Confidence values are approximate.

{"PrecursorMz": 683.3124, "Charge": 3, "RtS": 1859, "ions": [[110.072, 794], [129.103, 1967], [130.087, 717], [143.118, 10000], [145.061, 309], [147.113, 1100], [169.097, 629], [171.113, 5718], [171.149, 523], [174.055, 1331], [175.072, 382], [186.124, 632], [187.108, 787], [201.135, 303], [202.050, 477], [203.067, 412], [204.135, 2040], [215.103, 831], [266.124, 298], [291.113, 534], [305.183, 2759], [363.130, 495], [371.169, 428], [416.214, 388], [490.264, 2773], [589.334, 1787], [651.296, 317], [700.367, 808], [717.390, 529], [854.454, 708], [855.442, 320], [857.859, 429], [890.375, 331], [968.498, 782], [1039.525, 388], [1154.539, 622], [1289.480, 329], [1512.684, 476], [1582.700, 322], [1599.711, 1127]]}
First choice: AVVDSGW[Dioxidation]M[Oxidation]DANHQVGQTGK
Assignment confidence: fairly high, 85%
PTMs: dioxidation on W7 and oxidation on M8 | Mass error: +4.3 ppm | Protein: Electron transfer flavoprotein subunit alpha (HMPREF9195_00090, A0AA87NNY1) | Location: 280-298 | Residues the ladder does not order: A1-V2, V3-W7, G15-Q16
Annotated peaks: 110.072 immonium H | 129.103 y1-H2O | 130.087 y1-NH3 | 143.118 a2 | 145.061 int(SG) | 147.113 y1 | 171.113 b2 | 175.072 int(DS-CO) | 186.124 y2-H2O | 187.108 y2-NH3 | 203.067 int(DS) | 204.135 y2 | 215.103 int(VD) | 266.124 int(HQ) | 305.183 y3 | 363.130 int(SGW[Dioxidation]) | 416.214 y4-NH3 | 490.264 y5 | 589.334 y6 | 651.296 y12^2+ | 700.367 y7-NH3 | 717.390 y7 | 854.454 y8 | 968.498 y9 | 1039.525 y10 | 1154.539 y11 | 1512.684 y14-CH4SO | 1599.711 y15-CH4SO

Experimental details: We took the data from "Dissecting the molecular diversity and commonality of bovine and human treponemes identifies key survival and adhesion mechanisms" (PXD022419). Sample conditions: organism: Treponema sp. T19; material: cell pellet. Cleavage enzyme: trypsin. The experiment used Q Exactive as its mass spectrometer.